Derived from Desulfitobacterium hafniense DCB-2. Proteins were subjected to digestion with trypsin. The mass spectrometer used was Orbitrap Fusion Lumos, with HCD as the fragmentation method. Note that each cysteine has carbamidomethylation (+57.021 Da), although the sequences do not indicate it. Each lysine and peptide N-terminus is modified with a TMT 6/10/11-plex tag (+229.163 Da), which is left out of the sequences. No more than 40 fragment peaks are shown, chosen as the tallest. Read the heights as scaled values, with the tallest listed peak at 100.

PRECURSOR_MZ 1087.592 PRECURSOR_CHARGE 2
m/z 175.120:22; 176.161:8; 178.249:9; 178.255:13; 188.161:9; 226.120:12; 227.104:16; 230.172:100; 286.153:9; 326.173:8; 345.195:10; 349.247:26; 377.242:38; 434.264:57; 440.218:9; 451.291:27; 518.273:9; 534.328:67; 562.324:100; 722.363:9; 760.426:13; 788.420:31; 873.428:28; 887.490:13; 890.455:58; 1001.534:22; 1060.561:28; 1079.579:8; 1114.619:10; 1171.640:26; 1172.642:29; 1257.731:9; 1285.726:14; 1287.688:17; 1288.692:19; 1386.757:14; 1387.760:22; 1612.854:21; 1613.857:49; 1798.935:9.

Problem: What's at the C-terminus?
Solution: That is arginine (R).

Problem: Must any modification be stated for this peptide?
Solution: None.

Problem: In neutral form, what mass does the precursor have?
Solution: That works out to 2173.169 Da: (m/z − 1.00728) × 2.

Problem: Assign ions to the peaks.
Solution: [(175.12, "y1"), (518.27, "y5"), (722.36, "y7"), (890.46, "y9"), (1060.56, "y11"), (1287.69, "y13"), (1386.76, "y14"), (1612.85, "y16"), (377.24, "b1"), (434.26, "b2"), (562.32, "b3"), (788.42, "b5"), (887.49, "b6"), (1001.53, "b7"), (1114.62, "b8"), (1171.64, "b9"), (286.15, "y2-NH3"), (873.43, "y9-NH3"), (349.25, "a1"), (534.33, "a3"), (760.43, "a5"), (226.12, "int. QP"), (227.10, "int. PE"), (326.17, "int. PEV"), (440.22, "int. PEVN"), (230.17, "tag ion"), (1172.64, "b9 isotope"), (1288.69, "y13 isotope"), (1387.76, "y14 isotope")]

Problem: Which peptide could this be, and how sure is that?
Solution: {"FGQPEVNLGIPAGFGGTQR": 0.99}

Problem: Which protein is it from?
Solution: short-chain-enoyl-CoA hydratase (Dhaf_2856, B8FXG0), residues 130 to 148.